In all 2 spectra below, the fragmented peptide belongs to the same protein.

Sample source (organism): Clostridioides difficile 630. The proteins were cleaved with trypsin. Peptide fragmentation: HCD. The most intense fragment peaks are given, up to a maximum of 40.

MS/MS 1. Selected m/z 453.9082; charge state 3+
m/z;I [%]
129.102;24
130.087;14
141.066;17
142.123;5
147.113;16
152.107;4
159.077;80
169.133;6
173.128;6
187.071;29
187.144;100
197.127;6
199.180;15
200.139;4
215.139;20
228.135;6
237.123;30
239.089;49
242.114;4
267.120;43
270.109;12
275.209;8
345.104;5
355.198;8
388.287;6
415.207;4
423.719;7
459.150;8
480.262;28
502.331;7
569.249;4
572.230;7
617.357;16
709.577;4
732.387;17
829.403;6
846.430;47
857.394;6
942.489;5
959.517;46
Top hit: DATILNDDNIKK (confidence 99%)
Peak labels: y1-18 = 129.102; y1-17 = 130.087; y1 = 147.113; a2 = 159.077; b2 = 187.071; int. TI-28 = 187.144; int. TI-18 = 197.127; int. LN-28 = 200.139; int. TI = 215.139; int. LN = 228.135; b3-18 = 270.109; y2 = 275.209; int. NDD = 345.104; y3 = 388.287; y7-17^2+ = 415.207; y7^2+ = 423.719; int. NDDN = 459.150; y8^2+ = 480.262; y4 = 502.331; y5 = 617.357; y6 = 732.387; y7-17 = 829.403; y7 = 846.430; y8-17 = 942.489; y8 = 959.517

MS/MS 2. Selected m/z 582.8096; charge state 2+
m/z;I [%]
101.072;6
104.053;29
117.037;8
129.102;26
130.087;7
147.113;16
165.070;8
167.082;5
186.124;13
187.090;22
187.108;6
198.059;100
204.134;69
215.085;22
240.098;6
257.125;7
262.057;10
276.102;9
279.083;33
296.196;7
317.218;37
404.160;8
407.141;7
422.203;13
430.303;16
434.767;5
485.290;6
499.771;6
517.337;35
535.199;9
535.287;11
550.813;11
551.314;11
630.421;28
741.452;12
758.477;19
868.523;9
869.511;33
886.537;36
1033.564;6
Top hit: MM(+15.99)QQLSLLGK (confidence 90%); else M(+15.99)MQQLSLLGK (confidence 5%)
The doubt is over which residue is modified.
Peak labels for the first candidate: imm(Q) = 101.072; imm(M) = 104.053; y1-18 = 129.102; y1-17 = 130.087; y1 = 147.113; y2-18 = 186.124; y2-17 = 187.108; y2 = 204.134; b2-64 = 215.085; int. QQ = 257.125; int. M(+15.99)Q = 276.102; b2 = 279.083; y3 = 317.218; int. M(+15.99)QQ = 404.160; b3 = 407.141; y4 = 430.303; y8-18^2+ = 434.767; y5 = 517.337; b4 = 535.199; precursor-64^2+ = 550.813; precursor-64^2+ M+1 = 551.314; y6 = 630.421; y7-17 = 741.452; y7 = 758.477; y8-18 = 868.523; y8-17 = 869.511; y8 = 886.537; y9 = 1033.564

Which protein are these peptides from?
PTS system, glucose-like IIBC component (CD630_30890, Q184S5).

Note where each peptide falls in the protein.
MMQQLSLLGK (1-10), DATILNDDNIKK (422-433).

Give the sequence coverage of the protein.
Of the 475 residues in the protein, the peptides cover 22, or 5%.